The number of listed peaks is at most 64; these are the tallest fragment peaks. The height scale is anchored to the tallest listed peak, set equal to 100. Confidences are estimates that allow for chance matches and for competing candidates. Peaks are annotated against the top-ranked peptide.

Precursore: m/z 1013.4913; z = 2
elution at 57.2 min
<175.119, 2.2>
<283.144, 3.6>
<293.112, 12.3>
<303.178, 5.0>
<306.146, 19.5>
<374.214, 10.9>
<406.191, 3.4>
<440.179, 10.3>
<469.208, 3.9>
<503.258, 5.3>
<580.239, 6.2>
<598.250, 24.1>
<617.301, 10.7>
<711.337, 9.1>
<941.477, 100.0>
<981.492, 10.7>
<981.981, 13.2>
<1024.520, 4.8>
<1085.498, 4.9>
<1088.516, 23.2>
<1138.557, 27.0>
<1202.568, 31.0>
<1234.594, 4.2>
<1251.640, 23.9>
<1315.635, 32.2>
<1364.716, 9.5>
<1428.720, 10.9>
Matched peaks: y1 = 175.119 | y2 = 303.178 | y3 = 374.214 | y4 = 503.258 | y5 = 617.301 | y8 = 941.477 | y9 = 1088.516 | y10 = 1202.568 | y11 = 1315.635 | y12 = 1428.720 | b3 = 306.146 | b4 = 469.208 | b5 = 598.250 | b6 = 711.337 | b9 = 1085.498 | y9-64 = 1024.520 | y10-64 = 1138.557 | y11-64 = 1251.640 | b5-18 = 580.239 | precursor-64^2+ = 981.492 | int. YE = 293.112 | int. FYE = 440.179
Putative peptide: SAFYEILNM[+15.9949]PNLNEAQR (secure, 99%)
Share of listed intensity explained: 92% | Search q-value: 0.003 | Stretches of unproven order: S1-F3, P10-L12

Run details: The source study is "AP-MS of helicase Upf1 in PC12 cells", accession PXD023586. Protease: trypsin. MS instrument: Q Exactive | fragmentation: HCD.